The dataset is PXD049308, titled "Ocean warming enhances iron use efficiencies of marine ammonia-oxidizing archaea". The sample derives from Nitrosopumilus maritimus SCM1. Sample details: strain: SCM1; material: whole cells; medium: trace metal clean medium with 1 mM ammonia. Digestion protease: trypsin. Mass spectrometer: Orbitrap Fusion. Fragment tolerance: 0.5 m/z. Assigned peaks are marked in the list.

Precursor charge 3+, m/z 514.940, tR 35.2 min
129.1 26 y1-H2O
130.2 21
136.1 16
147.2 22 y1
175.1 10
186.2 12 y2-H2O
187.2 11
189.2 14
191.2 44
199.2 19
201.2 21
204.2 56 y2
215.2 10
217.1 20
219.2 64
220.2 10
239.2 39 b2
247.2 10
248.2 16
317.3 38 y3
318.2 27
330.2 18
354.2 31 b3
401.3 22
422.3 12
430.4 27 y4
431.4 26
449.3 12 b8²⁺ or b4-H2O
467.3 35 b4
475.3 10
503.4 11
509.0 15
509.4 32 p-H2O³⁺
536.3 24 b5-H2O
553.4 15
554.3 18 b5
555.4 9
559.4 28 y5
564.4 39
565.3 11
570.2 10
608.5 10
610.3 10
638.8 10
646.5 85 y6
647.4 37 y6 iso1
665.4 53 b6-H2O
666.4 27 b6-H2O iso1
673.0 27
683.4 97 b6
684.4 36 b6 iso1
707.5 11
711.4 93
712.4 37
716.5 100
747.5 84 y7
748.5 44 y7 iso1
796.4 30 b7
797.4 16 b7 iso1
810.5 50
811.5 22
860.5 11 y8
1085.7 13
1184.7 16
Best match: THDISELTSELIGK
Estimated confidence: 99%
Other possibilities: none found
Mods: none; Intensity explained: 50%; Bonds covered: 12 of 13; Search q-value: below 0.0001